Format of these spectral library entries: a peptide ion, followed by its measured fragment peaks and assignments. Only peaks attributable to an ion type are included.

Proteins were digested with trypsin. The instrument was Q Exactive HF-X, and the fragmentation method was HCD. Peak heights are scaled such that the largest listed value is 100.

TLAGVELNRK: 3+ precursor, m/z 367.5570
(101.07) 12 (AG-CO internal),
(102.06) 2 (imm(E)),
(129.07) 3 (AG internal),
(129.10) 28 (y1-H2O),
(130.09) 5 (y1-NH3),
(147.11) 6 (y1),
(157.10) 7 (GV internal),
(157.14) 4 (LA-CO internal),
(185.13) 3 (LA internal),
(187.15) 100 (a2),
(197.13) 3 (b2-H2O),
(200.14) 2 (LN-CO internal),
(201.13) 3 (VE-CO internal),
(215.14) 13 (b2),
(228.14) 8 (LN internal),
(229.12) 2 (VE internal),
(242.15) 2 (LAG internal),
(265.68) 3 (y4(2+)),
(321.19) 5 (y5-H2O(2+)),
(330.20) 7 (y5(2+)),
(357.18) 3 (ELN internal),
(379.73) 11 (y6(2+)),
(408.25) 22 (y7(2+)),
(417.26) 12 (y3),
(443.76) 34 (y8(2+)),
(500.31) 4 (y9(2+)),
(530.35) 24 (y4),
(641.38) 5 (y5-H2O),
(642.37) 3 (y5-NH3),
(659.39) 39 (y5),
(815.48) 9 (y7)
ID confidence: 99%

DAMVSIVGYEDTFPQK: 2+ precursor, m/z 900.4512
(104.05) 66 (imm(M)),
(120.08) 20 (imm(F)),
(129.10) 26 (y1-H2O),
(130.09) 13 (y1-NH3),
(136.08) 30 (imm(Y)),
(147.11) 32 (y1),
(187.07) 21 (b2),
(318.12) 86 (b3),
(372.23) 100 (y3),
(408.15) 34 (YED internal),
(417.18) 25 (b4),
(486.20) 25 (b5-H2O),
(504.22) 16 (b5),
(519.30) 16 (y4),
(599.29) 26 (b6-H2O),
(620.35) 16 (y5),
(1027.48) 16 (y8),
(1084.51) 79 (y9),
(1183.57) 51 (y10),
(1383.69) 34 (y12)
ID confidence: 90%

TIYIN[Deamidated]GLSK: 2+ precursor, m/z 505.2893
(129.10) 7 (y1-H2O),
(130.09) 3 (y1-NH3),
(136.08) 19 (imm(Y)),
(147.11) 4 (y1),
(173.13) 3 (LS-CO internal),
(187.15) 100 (a2),
(201.13) 3 (LS internal),
(215.14) 21 (b2),
(234.15) 6 (y2),
(249.16) 7 (IY-CO internal),
(277.16) 3 (IY internal),
(286.14) 3 (IN[Deamidated]G internal),
(378.21) 3 (b3),
(404.26) 10 (y4),
(449.21) 3 (YIN[Deamidated]G internal),
(501.27) 3 (y5-H2O),
(519.28) 30 (y5),
(632.37) 12 (y6),
(777.42) 3 (y7-H2O),
(795.43) 38 (y7)
ID confidence: 99%